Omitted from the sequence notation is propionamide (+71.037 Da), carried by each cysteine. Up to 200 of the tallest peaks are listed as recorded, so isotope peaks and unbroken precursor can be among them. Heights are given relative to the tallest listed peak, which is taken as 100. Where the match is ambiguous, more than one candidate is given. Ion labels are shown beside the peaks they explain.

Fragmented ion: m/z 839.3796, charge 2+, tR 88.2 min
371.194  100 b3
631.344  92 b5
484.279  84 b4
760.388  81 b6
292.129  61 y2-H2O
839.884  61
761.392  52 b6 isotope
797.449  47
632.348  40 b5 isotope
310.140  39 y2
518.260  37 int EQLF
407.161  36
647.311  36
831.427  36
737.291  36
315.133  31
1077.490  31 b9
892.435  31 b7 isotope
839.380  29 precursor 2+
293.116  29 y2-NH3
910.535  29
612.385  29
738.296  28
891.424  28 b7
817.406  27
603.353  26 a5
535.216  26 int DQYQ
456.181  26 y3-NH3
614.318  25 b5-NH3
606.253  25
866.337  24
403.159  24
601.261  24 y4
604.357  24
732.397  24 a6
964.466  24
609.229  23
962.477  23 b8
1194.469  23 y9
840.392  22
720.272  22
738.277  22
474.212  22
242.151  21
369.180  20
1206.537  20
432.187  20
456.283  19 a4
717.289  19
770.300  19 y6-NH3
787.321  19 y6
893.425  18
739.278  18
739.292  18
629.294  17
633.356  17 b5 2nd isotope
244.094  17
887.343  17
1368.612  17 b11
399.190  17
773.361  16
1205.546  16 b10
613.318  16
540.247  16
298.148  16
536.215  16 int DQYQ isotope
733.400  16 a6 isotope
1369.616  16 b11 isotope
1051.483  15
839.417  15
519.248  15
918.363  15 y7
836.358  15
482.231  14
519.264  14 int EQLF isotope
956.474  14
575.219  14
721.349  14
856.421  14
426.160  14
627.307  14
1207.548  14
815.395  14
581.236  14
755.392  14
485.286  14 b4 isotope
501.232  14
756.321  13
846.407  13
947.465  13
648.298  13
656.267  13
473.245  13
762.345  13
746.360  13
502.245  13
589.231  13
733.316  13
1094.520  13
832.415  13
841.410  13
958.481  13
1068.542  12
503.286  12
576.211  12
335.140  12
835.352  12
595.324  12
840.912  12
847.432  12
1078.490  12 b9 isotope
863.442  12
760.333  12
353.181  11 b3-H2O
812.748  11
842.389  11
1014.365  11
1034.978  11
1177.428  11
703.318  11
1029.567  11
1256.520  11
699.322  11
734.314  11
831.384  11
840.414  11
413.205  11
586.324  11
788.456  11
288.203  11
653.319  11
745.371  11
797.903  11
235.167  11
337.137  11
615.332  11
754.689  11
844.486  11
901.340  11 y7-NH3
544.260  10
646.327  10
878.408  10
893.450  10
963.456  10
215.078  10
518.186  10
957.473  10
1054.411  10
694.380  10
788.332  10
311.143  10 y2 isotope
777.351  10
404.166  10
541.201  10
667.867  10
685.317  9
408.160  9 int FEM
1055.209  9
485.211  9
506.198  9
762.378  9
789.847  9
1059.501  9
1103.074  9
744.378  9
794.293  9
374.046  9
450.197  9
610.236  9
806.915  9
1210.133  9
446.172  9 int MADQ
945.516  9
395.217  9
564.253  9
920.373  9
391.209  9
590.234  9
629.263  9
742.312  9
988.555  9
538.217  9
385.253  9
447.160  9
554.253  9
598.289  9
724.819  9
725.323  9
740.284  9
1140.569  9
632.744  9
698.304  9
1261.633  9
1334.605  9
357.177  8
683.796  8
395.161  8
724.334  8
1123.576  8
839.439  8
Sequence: LEQLFEMADQYQY
Assignment confidence: 0.99
Could also be: none in contention
Modified residues: none | Calculated monoisotopic mass: 1676.7392 Da | Mass error: +3.2 ppm | Share of listed intensity explained: 35% | Cleavages seen: 9 of 12 | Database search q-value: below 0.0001 | Protein: 2',3'-cyclic-nucleotide 3'-phosphodiesterase (CNP, P09543) | Protein positions: 131-143 | Stretches of unproven order: L1-Q3, Q12-Y13

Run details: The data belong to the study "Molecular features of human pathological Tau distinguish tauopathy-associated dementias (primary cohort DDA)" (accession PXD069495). Material from Homo sapiens was analysed. Sample conditions: material: cerebral cortex; clinical group: chronic traumatic encephalopathy; extract: sarkosyl-insoluble fraction. The protease used was trypsin. Tandem mass spectra were obtained on timsTOF Pro.